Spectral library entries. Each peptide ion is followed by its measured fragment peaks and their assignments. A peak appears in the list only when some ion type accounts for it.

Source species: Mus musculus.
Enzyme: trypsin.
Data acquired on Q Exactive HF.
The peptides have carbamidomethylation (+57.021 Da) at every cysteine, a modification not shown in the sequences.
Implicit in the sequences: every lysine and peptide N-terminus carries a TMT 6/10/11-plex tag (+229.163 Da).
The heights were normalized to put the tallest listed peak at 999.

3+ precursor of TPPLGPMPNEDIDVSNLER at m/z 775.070
102.056=48 E immonium,
155.082=69 internal GP,
158.093=49 y(1)-NH3,
175.119=292 y(1),
184.108=69 internal PN-CO,
202.083=49 internal SN,
212.103=277 internal PN,
230.171=610 cleaved tag,
244.093=77 internal NE,
303.223=81 a(1),
308.197=46 internal PPL,
331.218=375 b(1),
341.146=124 internal PNE,
359.120=51 internal NED,
365.219=219 internal PPLG,
428.272=44 b(2),
456.173=204 internal PNED,
531.291=46 y(4),
593.313=112 internal PPLGPM,
610.414=130 a(4),
618.322=186 y(5),
638.409=157 b(4),
667.435=44 a(5),
684.285=51 internal PNEDID,
695.431=999 b(5),
717.391=446 y(6),
792.484=44 b(6),
832.418=302 y(7),
895.529=164 a(7),
923.524=120 b(7),
945.502=201 y(8),
1060.529=149 y(9),
1189.574=77 y(10),
1303.617=90 y(11),
1400.669=135 y(12)
Confidence: 99%

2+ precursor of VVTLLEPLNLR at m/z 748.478
102.056=63 E immonium,
112.088=44 R-NH3 immonium,
158.093=75 y(1)-NH3,
175.119=383 y(1),
183.150=93 internal PL-CO,
200.140=68 internal LN-CO,
201.124=46 internal VT,
211.145=108 internal PL,
228.135=82 internal LN,
230.171=999 cleaved tag,
271.177=50 y(2)-NH3,
288.204=90 y(2),
301.244=322 a(1),
325.187=188 internal PLN,
329.239=395 b(1),
385.220=79 y(3)-NH3,
428.308=149 b(2),
438.271=63 internal PLNL,
511.345=49 b(3)-H2O,
529.356=250 b(3),
595.358=128 y(5)-NH3,
612.384=497 y(5),
624.431=72 b(4)-H2O,
642.440=276 b(4),
755.525=186 b(5),
854.510=65 y(7),
884.568=230 b(6),
967.594=57 y(8),
1068.644=111 y(9),
1167.711=166 y(10)
Confidence: 99%